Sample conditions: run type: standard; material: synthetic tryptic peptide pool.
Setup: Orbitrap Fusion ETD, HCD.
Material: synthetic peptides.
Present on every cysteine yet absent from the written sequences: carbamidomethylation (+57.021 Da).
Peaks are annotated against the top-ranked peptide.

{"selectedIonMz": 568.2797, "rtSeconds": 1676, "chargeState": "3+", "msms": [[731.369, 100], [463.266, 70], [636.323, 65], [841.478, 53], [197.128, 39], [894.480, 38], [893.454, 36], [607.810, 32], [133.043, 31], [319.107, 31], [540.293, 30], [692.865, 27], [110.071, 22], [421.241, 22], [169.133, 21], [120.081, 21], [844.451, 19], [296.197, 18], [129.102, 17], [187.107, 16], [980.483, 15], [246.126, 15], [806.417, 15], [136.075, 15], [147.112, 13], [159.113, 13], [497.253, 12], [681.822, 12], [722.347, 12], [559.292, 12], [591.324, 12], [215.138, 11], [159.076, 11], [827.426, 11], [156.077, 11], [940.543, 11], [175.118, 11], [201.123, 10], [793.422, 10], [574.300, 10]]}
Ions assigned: y1 +R = 175.118 | y4 +HQG = 497.253 | y6 +PH = 731.369 | y7 +L = 844.451 | y9 2+ +SW = 559.292 | y10 2+ +P = 607.810 | y11 2+ +G = 636.323 | y12 2+ +L = 692.865 | b2 +TG = 159.076 | b3 +C = 319.107 | y7-NH3 = 827.426 | imm(H) = 110.071 | imm(C(cam)) = 133.043
Best match: TGCLGPSWLPHHQGR
Est. probability: 0.99
Formula: C74H111N25O20S
Intensity explained: 40%
Bonds covered: 9 of 14
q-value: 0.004